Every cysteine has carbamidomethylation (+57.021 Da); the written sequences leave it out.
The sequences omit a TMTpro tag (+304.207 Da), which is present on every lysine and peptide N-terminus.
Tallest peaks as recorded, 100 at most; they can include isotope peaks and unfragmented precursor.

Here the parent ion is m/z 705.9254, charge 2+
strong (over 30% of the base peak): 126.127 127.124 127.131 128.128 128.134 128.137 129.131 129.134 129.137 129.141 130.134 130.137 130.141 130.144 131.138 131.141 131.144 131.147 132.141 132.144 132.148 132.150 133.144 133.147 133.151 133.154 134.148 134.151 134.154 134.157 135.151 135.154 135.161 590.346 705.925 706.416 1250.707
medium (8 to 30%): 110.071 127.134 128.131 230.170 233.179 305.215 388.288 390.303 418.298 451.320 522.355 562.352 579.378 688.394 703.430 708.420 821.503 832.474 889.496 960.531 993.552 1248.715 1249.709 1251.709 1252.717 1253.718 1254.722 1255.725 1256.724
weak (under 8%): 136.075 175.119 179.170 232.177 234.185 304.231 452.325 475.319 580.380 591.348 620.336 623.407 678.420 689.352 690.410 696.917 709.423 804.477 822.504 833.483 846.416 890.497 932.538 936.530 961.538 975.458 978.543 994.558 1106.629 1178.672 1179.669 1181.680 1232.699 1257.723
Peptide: LGDLEGAK, 0.99
Mass error: -0.9 ppm
Share of listed intensity explained: 86%
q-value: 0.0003
Protein: Pentatricopeptide repeat-containing protein 1, mitochondrial (PTCD1, O75127)
Measured neutral mass: 1409.836 Da
Residues whose order the peaks leave open: none
Matched peaks: 126.13 is reporter | 127.12 is reporter | 127.13 is reporter | 127.13 is reporter | 128.13 is reporter | 128.13 is reporter | 128.13 is reporter | 128.14 is reporter | 129.13 is reporter | 129.13 is reporter | 129.14 is reporter | 129.14 is reporter | 130.13 is reporter | 130.14 is reporter | 130.14 is reporter | 130.14 is reporter | 131.14 is reporter | 131.14 is reporter | 131.14 is reporter | 131.15 is reporter | 132.14 is reporter | 132.14 is reporter | 132.15 is reporter | 132.15 is reporter | 133.14 is reporter | 133.15 is reporter | 133.15 is reporter | 133.15 is reporter | 134.15 is reporter | 134.15 is reporter | 134.15 is reporter | 134.16 is reporter | 135.15 is reporter | 135.15 is reporter | 135.16 is reporter | 305.22 is cleaved tag | 390.30 is a1 | 418.30 is b1 | 451.32 is y1 | 452.33 is y1 iso1 | 475.32 is b2 | 522.36 is y2 | 562.35 is a3 | 579.38 is y3 | 580.38 is y3 iso1 | 590.35 is b3 | 591.35 is b3 iso1 | 690.41 is y4-H2O | 696.92 is precursor-H2O 2+ | 703.43 is b4 | 705.93 is precursor 2+ | 708.42 is y4 | 709.42 is y4 iso1 | 804.48 is y5-NH3 | 821.50 is y5 | 822.50 is y5 iso1 | 832.47 is b5 | 833.48 is b5 iso1 | 889.50 is b6 | 890.50 is b6 iso1 | 932.54 is a7 | 936.53 is y6 | 960.53 is b7 | 961.54 is b7 iso1 | 993.55 is y7 | 994.56 is y7 iso1

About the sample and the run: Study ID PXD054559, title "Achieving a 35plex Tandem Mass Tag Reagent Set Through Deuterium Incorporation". The biological source of the sample is Homo sapiens. The sample: material: cells. Enzymatic digestion was performed using trypsin. The method of fragmentation was HCD.